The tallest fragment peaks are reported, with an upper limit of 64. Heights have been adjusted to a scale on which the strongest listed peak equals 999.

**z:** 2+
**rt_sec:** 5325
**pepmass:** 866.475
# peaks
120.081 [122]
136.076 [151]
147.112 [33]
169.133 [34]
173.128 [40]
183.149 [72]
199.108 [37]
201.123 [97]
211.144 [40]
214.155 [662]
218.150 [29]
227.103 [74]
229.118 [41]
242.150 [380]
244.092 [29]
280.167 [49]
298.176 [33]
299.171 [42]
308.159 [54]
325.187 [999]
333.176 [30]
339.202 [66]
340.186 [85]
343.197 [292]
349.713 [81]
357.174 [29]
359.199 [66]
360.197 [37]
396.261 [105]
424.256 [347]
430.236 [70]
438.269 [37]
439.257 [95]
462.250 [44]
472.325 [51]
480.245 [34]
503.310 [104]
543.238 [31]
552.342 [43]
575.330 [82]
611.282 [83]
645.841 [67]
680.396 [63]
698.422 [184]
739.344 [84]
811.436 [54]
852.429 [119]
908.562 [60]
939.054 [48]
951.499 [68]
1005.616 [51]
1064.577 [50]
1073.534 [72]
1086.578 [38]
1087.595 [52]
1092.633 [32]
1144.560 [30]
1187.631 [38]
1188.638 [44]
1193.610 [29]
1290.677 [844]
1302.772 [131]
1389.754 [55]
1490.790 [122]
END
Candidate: (cam)-ALTVPELVLQMFDAK [0.70]
Peak assignments: 325.187 [b3-H2O] | 1290.677 [y11] | 214.155 [a2] | 242.150 [b2] | 424.256 [b4-H2O] | 343.197 [b3] | 120.081 [F immonium] | 1490.790 [y13] | 852.429 [y7] | 201.123 [y2-NH3] | 439.257 [VPEL internal] | 340.186 [PEL internal] | 739.344 [y6] | 611.282 [y5] | 227.103 [PE internal] | 951.499 [y8] | 645.841 [y11++] | 680.396 [PELVLQ internal] | 1389.754 [y12] | 1064.577 [y9] | 280.167 [TVP-H2O internal] | 552.342 [PELVL internal] | 199.108 [PE-CO internal] | 480.245 [y4] | 298.176 [TVP internal] | 147.112 [y1] | 333.176 [y3] | 1193.610 [y10] | 218.150 [y2]

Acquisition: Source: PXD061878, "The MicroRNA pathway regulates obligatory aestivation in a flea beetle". In terms of species, the sample is from Psylliodes chrysocephalus. Conditions of this sample: material: whole body, adult females (pool of 4). Protein cleavage by trypsin. These are HCD spectra acquired on Q Exactive.